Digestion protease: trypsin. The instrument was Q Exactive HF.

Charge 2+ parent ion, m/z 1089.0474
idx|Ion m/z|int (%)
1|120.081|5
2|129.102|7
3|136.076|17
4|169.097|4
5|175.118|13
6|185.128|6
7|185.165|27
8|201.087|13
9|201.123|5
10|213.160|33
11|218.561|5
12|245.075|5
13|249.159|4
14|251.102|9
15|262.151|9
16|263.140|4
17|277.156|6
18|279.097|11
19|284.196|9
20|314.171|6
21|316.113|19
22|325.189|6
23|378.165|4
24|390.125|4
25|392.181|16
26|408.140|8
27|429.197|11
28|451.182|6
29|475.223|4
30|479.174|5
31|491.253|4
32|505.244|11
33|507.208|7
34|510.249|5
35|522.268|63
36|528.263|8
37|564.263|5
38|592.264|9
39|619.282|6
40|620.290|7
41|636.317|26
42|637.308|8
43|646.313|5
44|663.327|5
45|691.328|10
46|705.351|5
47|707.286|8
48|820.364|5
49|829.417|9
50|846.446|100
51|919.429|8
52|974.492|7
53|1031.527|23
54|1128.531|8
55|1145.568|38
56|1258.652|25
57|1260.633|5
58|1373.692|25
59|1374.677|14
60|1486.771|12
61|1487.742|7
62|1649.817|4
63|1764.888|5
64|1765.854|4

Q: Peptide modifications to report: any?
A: No, there is none to report.

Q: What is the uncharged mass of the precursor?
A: 2176.080 Da = 2 × (m/z − 1.00728).

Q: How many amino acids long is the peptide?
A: Its length is 19 residues.

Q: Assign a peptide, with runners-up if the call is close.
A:
1) VLAEDYLDINGQPINPYSR, probability 99%

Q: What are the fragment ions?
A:
175.118,y1
262.151,y2
522.268,y4
636.317,y5
846.446,y7
974.492,y8
1031.527,y9
1145.568,y10
1258.652,y11
1373.692,y12
1486.771,y13
1649.817,y14
1764.888,y15
213.160,b2
284.196,b3
528.263,b5
691.328,b6
919.429,b8
505.244,y4-NH3
619.282,y5-NH3
829.417,y7-NH3
1128.531,y10-NH3
510.249,b5-H2O
185.165,a2
185.128,internal LA
201.087,internal AE
245.075,internal ED
249.159,internal YL-CO
251.102,internal YS
277.156,internal YL
279.097,internal DY
314.171,internal LAE
316.113,internal AED
325.189,internal PIN
392.181,internal DYL
408.140,internal EDY
429.197,internal LAED
479.174,internal AEDY
507.208,internal DYLD
136.076,immonium Y